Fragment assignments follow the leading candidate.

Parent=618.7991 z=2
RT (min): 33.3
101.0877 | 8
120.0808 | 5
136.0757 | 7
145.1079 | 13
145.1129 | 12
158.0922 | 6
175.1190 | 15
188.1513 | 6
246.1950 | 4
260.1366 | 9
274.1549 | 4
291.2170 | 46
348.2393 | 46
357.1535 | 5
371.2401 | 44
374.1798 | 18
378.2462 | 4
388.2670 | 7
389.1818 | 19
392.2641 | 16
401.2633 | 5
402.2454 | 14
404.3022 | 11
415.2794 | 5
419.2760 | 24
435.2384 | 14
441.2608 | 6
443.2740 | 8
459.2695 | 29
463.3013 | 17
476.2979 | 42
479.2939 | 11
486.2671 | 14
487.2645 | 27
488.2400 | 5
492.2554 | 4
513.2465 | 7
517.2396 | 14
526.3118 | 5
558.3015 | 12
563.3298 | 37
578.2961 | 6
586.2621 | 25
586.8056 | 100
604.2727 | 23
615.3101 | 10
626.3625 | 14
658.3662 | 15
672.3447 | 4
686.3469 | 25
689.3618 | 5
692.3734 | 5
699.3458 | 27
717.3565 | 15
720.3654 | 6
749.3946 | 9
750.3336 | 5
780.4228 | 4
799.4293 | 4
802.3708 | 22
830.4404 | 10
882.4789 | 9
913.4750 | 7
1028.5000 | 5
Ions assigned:
y1 +R	175.1190
y3 +IM[Oxidation]	435.2384
b1 +[iTRAQ4plex]-D	260.1366
b2 +N	374.1798
b3 +L	487.2645
b4 +A	558.3015
b6 +ED	802.3708
y1-NH3	158.0922
y3-CH4SO	371.2401
y4-CH4SO	486.2671
y5-CH4SO	615.3101
y6-CH4SO	686.3469
y7-CH4SO	799.4293
y8-CH4SO	913.4750
b2-NH3	357.1535
a3	459.2695
precursor-CH4SO++	586.8056
cleaved tag	145.1079
ID: [iTRAQ4plex]-DNLAEDIM[Oxidation]R
Reliability: 99%
Theoretical neutral mass: 1235.5938 Da; Share of listed intensity explained: 39%; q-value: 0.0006; Protein: Vimentin (VIM, P08670); Position in protein: 176-184; Neutral mass: 1235.584 Da; Residues the ladder does not order: E5-D6, I7-M8

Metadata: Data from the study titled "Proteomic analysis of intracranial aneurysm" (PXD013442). The sample originates from Homo sapiens. Sample details: material: brain vessel tissue; groups in itraq mix: control and three intracranial aneurysm subgroups (pooled). Cleaved with trypsin. The measurements used LTQ Orbitrap as the mass spectrometer and HCD for fragmentation.